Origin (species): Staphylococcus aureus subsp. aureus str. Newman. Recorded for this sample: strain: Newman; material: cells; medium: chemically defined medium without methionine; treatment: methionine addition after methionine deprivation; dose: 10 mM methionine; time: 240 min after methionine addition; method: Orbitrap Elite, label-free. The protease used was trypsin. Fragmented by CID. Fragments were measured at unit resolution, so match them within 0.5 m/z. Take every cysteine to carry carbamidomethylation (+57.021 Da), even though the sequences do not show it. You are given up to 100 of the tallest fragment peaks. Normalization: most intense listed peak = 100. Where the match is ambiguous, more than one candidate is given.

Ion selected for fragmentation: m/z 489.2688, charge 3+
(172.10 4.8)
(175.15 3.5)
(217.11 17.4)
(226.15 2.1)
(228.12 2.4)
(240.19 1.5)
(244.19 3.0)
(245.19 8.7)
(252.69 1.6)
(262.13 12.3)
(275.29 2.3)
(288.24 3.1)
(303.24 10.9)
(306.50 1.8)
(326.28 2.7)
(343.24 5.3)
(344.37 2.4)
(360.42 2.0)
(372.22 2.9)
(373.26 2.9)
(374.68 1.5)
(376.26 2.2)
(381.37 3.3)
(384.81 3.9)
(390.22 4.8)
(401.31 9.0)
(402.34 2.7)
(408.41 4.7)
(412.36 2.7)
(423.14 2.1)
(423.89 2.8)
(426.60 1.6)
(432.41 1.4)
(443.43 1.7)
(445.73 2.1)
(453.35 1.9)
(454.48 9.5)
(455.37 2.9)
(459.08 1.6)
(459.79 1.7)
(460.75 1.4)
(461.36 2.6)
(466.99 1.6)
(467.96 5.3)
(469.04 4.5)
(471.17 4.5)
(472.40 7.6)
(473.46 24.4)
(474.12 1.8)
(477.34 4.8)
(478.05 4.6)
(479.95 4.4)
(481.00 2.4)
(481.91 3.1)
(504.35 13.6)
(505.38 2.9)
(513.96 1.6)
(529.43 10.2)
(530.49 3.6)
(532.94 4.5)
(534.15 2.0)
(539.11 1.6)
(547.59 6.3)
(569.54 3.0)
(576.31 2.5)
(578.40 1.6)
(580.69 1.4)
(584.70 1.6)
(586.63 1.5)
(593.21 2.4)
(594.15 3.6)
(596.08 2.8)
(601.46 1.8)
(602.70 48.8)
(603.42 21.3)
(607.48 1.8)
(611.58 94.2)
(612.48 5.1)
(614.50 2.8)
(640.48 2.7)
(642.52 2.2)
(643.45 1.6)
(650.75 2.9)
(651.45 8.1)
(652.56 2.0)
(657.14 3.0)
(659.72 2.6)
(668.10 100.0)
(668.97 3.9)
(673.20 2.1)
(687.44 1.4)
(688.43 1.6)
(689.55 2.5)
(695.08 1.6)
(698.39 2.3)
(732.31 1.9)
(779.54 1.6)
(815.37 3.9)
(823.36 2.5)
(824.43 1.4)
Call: MLQKGEQFPIFK
Estimated probability: 99%
Error: +3.2 ppm
Intensity explained: 40%
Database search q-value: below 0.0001
Protein: thioredoxin-dependent peroxiredoxin (NWMN_1755, A0A0H3K9A6)
Assigned peaks: 217.11 = a2; 245.19 = b2; 504.35 = y4; 505.38 = y4 iso1; 611.58 = y10^2; 651.45 = y5; 652.56 = y5 iso1; 668.10 = y11^2; 815.37 = b7